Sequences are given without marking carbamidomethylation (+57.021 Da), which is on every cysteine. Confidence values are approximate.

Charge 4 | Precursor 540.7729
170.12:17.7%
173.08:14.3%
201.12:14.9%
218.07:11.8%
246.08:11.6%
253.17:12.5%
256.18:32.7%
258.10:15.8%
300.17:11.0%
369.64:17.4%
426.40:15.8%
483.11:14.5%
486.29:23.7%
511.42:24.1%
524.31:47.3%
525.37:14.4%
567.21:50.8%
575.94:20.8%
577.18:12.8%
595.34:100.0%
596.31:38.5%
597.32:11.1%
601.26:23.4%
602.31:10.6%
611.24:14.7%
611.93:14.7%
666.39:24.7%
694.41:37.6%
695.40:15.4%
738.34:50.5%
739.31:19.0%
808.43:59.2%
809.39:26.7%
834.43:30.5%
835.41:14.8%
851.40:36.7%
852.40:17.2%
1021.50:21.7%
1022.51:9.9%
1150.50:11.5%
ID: ER(+10)VEAVNMAEGIIHDTETK(+8) (near certain)
Modified residues: a heavy SILAC label on R2 and a heavy SILAC label on K19; Chemical formula: C77[13C]12H148N20[15N]6O33S; Monoisotopic mass: 2159.0648 Da; Error: -1.0 ppm; Protein match: Stress-70 protein, mitochondrial (HSPA9, P38646); Protein positions: 577-595; Taxon: Homo sapiens
Marked peaks:
170.12:17.7% [?]
173.08:14.3% [?]
201.12:14.9% [?]
218.07:11.8% [?]
246.08:11.6% [?]
253.17:12.5% [?]
256.18:32.7% [y2]
258.10:15.8% [?]
300.17:11.0% [?]
369.64:17.4% [y6++]
426.40:15.8% [y7++]
483.11:14.5% [?]
486.29:23.7% [y4]
511.42:24.1% [y9++]
524.31:47.3% [b4]
525.37:14.4% [b4 M+1]
567.21:50.8% [?]
575.94:20.8% [y10++]
577.18:12.8% [?]
595.34:100.0% [b5]
596.31:38.5% [b5 M+1]
597.32:11.1% [?]
601.26:23.4% [y5]
602.31:10.6% [y5 M+1]
611.24:14.7% [y11++]
611.93:14.7% [?]
666.39:24.7% [a6]
694.41:37.6% [b6]
695.40:15.4% [b6 M+1]
738.34:50.5% [y6]
739.31:19.0% [y6 M+1]
808.43:59.2% [b7]
809.39:26.7% [b7 M+1]
834.43:30.5% [y7-NH3]
835.41:14.8% [y7-NH3 M+1]
851.40:36.7% [y7]
852.40:17.2% [y7 M+1]
1021.50:21.7% [y9]
1022.51:9.9% [y9 M+1]
1150.50:11.5% [y10]

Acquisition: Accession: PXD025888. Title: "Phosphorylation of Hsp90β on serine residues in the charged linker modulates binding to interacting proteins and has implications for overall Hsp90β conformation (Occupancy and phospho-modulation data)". Sample source (organism): Homo sapiens. Tandem mass spectra were obtained on Orbitrap Fusion. Expect fragment mass errors of up to 0.5 m/z.